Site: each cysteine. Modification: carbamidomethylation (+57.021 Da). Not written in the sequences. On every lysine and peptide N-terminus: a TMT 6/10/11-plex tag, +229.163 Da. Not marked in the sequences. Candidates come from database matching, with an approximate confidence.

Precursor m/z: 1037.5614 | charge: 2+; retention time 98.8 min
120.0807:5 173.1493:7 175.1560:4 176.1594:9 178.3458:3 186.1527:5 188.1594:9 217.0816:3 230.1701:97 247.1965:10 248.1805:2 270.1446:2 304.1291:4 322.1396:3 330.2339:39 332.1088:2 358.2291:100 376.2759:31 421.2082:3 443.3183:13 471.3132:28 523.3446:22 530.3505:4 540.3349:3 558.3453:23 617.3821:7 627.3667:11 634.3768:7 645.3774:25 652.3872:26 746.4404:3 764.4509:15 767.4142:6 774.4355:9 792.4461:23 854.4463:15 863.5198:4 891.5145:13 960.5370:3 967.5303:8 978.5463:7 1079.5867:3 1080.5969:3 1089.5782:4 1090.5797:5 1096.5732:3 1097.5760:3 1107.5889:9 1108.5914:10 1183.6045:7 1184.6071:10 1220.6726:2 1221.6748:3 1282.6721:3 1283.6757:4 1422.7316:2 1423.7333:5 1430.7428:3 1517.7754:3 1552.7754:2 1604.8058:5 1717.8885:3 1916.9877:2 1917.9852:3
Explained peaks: 376.2759 (y_1), 523.3446 (y_2), 652.3872 (y_3), 767.4142 (y_4), 854.4463 (y_5), 967.5303 (y_6), 1096.5732 (y_7), 1183.6045 (y_8), 1282.6721 (y_9), 358.2291 (b_1), 471.3132 (b_2), 558.3453 (b_3), 645.3774 (b_4), 792.4461 (b_5), 891.5145 (b_6), 978.5463 (b_7), 1107.5889 (b_8), 1220.6726 (b_9), 1422.7316 (b_11), 634.3768 (y_3-H2O), 540.3349 (b_3-H2O), 627.3667 (b_4-H2O), 774.4355 (b_5-H2O), 960.5370 (b_7-H2O), 1089.5782 (b_8-H2O), 330.2339 (a_1), 443.3183 (a_2), 530.3505 (a_3), 617.3821 (a_4), 764.4509 (a_5), 863.5198 (a_6), 217.0816 (SE internal), 304.1291 (SSF-H2O internal), 322.1396 (SSF internal), 332.1088 (SDE internal), 421.2082 (SSFV internal), 120.0807 (imm. F), 230.1701 (intact tag), 1090.5797 (b_8-H2O isotope), 1097.5760 (y_7 isotope), 1108.5914 (b_8 isotope), 1184.6071 (y_8 isotope), 1221.6748 (b_9 isotope), 1283.6757 (y_9 isotope)
First choice: QISSFVSEISDEFK [99%]
PTMs: only the fixed ones | Calculated mass: 2073.1036 Da | Precursor error: +2.2 ppm | Backbone bonds with an ion: 13 of 13 | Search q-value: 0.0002 | Neutral mass: 2073.108 Da

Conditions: Species in the dataset: Homo sapiens and Mus musculus. The sample: material: patient-derived xenograft tumor; clinical group: ER-positive breast cancer; fraction: 04. Protein cleavage by trypsin. Acquisition: HCD on LTQ Orbitrap.